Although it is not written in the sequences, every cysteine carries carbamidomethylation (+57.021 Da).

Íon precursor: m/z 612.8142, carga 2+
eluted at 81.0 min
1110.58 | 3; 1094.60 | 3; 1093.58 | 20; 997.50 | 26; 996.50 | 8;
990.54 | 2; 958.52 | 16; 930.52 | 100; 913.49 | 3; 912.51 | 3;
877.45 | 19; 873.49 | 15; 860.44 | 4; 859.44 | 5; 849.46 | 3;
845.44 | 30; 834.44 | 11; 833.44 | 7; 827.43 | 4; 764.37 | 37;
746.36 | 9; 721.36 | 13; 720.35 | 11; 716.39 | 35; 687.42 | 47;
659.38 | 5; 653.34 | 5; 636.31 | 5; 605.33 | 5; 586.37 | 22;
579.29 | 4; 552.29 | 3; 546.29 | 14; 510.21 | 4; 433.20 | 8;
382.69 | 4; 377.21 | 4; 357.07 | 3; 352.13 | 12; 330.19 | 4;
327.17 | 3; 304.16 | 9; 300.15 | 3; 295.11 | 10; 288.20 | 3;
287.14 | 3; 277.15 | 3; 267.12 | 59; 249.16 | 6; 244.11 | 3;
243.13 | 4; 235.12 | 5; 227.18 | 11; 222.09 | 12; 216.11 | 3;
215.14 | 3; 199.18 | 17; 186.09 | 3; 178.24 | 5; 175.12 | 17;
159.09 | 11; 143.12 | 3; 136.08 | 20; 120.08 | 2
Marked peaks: y1 +R 175.12, y2 +L 288.20, y5 +GQL 586.37, y6 +T 687.42, y7 +W 873.49, y8 +G 930.52, y9 +Y 1093.58, b2 +MY 295.11, b3 +G 352.13, y8-H2O 912.51, y8-NH3 913.49, a2 267.12, int GQ 186.09, int GW-CO 216.11, int GW 244.11, int TGQ 287.14, imm(Y) 136.08, imm(W) 159.09
Candidate peptides: {"MYGWTGQLLR": 0.99}
Modifications: none; Precursor error: +1.4 ppm; Share of listed intensity explained: 47%; Cleavages seen: 7 of 9; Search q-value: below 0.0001
Another precursor seems to contribute: LLYLDLDTTR/2 at m/z 611.84, with b2 227.18, y3 377.21, y5 605.33, y6 720.35, y7 833.44, y8 996.50

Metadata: Source species: Moorella thermoacetica ATCC 39073. Proteomics of the Moorella thermoacetica-CdS photosynthetic biohybrid system, aiming to clarify electron transport, CO2 fixation and energy production. Proteolysis: trypsin. Acquisition: HCD on Orbitrap Fusion Lumos.